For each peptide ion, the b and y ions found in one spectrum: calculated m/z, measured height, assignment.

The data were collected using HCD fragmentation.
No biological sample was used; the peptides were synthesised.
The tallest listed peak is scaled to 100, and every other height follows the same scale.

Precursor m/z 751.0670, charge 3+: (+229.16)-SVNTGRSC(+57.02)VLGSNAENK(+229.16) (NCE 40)
317.202: 71 "b1"
376.276: 100 "y1"
416.271: 35 "b2"
422.746: 18 "b6^2"
466.262: 6 "b7^2"
490.319: 88 "y2"
530.314: 35 "b3"
546.277: 24 "b8^2"
595.811: 24 "b9^2"
619.361: 41 "y3"
631.361: 29 "b4"
680.864: 12 "b11^2"
688.383: 41 "b5"
690.398: 47 "y4"
724.380: 18 "b12^2"
781.401: 35 "b13^2"
782.409: 41 "y12^2"
804.441: 35 "y5"
816.920: 18 "b14^2"
881.441: 24 "b15^2"
891.473: 24 "y6"
918.465: 18 "y15^2"
938.463: 12 "b16^2"
948.495: 94 "y7"
1061.579: 41 "y8"
1407.710: 12 "y11"

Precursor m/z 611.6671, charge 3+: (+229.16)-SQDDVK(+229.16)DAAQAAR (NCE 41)
175.119: 68 "y1"
246.156: 7 "y2"
317.193: 23 "y3"
445.252: 18 "y4"
516.289: 10 "y5"
530.309: 8 "y8^2"
560.288: 39 "b3"
566.324: 12 "b6^2"
579.843: 58 "y9^2"
587.326: 100 "y6"
623.838: 70 "b7^2"
637.357: 22 "y10^2"
659.356: 32 "b8^2"
675.315: 74 "b4"
694.870: 38 "y11^2"
702.353: 20 "y7"
758.899: 37 "y12^2"
774.383: 13 "b5"
794.423: 10 "b11^2"
829.941: 23 "b12^2"
1059.611: 2 "y8"

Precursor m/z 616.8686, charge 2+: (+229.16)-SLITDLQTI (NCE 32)
132.102: 7 "y1"
233.150: 34 "y2"
317.202: 1 "b1"
361.208: 2 "y3"
430.286: 11 "b2"
543.370: 26 "b3"
644.418: 12 "b4"
759.445: 100 "b5"
872.529: 38 "b6"
1000.588: 21 "b7"

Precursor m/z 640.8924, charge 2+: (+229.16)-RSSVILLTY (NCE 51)
182.081: 60 "y1"
283.129: 14 "y2"
330.206: 33 "b4^2"
386.748: 25 "b5^2"
443.290: 6 "b6^2"
473.303: 5 "b2"
560.335: 45 "b3"
659.404: 100 "b4"
772.488: 58 "b5"
885.572: 6 "b6"

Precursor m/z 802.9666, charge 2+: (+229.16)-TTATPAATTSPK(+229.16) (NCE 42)
331.218: 29 "b1"
376.276: 21 "y1"
432.266: 32 "b2"
473.328: 100 "y2"
503.303: 57 "b3"
560.361: 32 "y3"
604.350: 57 "b4"
661.408: 16 "y4"
762.456: 13 "y5"
772.440: 17 "b6"
833.493: 8 "y6"
843.477: 13 "b7"
904.530: 6 "y7"
944.525: 10 "b8"
1001.583: 33 "y8"
1045.573: 6 "b9"
1132.605: 4 "b10"

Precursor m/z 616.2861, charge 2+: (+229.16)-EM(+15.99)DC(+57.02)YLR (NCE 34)
175.119: 70 "y1"
288.203: 4 "y2"
359.213: 19 "b1"
451.266: 4 "y3"
611.297: 100 "y4"
621.275: 39 "b3"
726.324: 6 "y5"
781.306: 13 "b4"
873.359: 3 "y6"
944.369: 13 "b5"
1057.453: 7 "b6"

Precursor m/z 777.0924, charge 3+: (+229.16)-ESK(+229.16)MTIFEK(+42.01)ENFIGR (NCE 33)
175.119: 40 "y1"
232.140: 24 "y2"
345.224: 12 "y3"
359.213: 32 "b1"
402.255: 24 "b3^2"
467.775: 39 "b4^2"
492.293: 13 "y4"
518.299: 100 "b5^2"
574.841: 97 "b6^2"
591.301: 8 "y9^2"
606.336: 52 "y5"
648.375: 58 "b7^2"
712.897: 83 "b8^2"
735.378: 26 "y6"
797.949: 62 "b9^2"
862.471: 62 "b10^2"
905.484: 54 "y7"
919.492: 51 "b11^2"
942.516: 10 "y13^2"
986.032: 24 "y14^2"
993.026: 24 "b12^2"
1034.526: 27 "y8"
1049.568: 17 "b13^2"
1078.079: 25 "b14^2"
1181.595: 45 "y9"
1294.679: 15 "y10"
1395.727: 19 "y11"